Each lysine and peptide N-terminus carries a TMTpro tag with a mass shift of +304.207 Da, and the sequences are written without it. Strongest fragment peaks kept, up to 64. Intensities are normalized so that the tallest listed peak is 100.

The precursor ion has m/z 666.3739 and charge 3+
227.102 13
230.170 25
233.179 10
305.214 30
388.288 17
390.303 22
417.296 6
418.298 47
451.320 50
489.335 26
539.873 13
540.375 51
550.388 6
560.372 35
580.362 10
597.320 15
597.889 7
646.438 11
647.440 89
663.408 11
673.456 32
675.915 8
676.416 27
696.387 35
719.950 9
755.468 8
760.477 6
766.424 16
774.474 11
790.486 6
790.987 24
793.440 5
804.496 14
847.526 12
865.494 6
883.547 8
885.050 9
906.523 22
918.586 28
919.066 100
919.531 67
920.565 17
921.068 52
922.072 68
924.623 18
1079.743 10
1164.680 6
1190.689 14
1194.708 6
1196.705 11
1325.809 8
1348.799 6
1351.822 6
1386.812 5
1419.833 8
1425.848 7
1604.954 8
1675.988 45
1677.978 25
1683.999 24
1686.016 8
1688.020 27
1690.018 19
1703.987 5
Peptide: YEVPLPEVGEEK
Match confidence: good, 90%
Modifications: only the fixed ones
Elemental formula: C79[13C]14H147N15[15N]4O28
Monoisotopic mass: 1996.1014 Da
Share of listed intensity explained: 14%
Cleavages seen: 8 of 11
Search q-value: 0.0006
Organism: Bdellovibrio bacteriovorus
Observed mass: 1996.100 Da
Residues the ladder does not order: Y1-E2, P6-E7, G9-E10
Fragment assignments: tag ion 305.214, y1 451.320, y2 580.362, b2 597.320, b3 696.387, y4 766.424, b4 793.440, y5 865.494, b5 906.523
Another precursor seems to contribute: IAALMDKPVK/3 at m/z 666.76, with b2 489.335, y2 550.388, b3 560.372, y3 647.440, b4 673.456, b5 804.496, y4 1079.743, y6 1325.809, b7 1351.822

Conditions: Material from Bdellovibrio bacteriovorus HD100 was analysed. The sample: strain: HD100 and K-12 MG1655; material: cell pellet; genotype: wild type; medium: Ca/HEPES buffer. Digestion enzyme: trypsin. Spectra were acquired on Orbitrap Fusion Lumos.